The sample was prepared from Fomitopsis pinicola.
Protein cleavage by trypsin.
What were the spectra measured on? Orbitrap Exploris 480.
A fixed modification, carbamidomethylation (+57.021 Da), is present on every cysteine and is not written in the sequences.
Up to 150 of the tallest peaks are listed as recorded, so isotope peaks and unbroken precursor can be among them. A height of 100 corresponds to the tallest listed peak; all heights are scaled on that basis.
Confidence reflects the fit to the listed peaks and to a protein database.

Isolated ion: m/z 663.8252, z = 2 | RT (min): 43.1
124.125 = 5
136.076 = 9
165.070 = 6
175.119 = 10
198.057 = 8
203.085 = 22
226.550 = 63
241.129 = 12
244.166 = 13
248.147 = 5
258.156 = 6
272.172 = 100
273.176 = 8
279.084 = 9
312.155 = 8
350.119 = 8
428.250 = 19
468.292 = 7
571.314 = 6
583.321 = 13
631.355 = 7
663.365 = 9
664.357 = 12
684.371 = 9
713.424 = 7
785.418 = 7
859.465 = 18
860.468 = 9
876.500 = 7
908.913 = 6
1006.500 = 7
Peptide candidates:
1) M[Oxidation]MATYSVVPSPK | 60%
2) MM[Oxidation]ATYSVVPSPK | 35%
The site of the modification is ambiguous.
Precursor neutral mass: 1325.636 Da
Peak identities under the best match:
  428.250 y4
  859.465 y8-NH3
  244.166 y2
  136.076 Y immonium
  279.084 b2
  860.468 y8-NH3+i
  350.119 b3
  876.500 y8
  713.424 y7
Another precursor seems to contribute: TRPIYLDM[Oxidation]QATTPVDPR (3+, m/z 664.01): y1 175.119, b2 258.156, y2 272.172, b4 468.292, y5 583.321, b5 631.355, y6 684.371, y7 785.418, b8 1006.500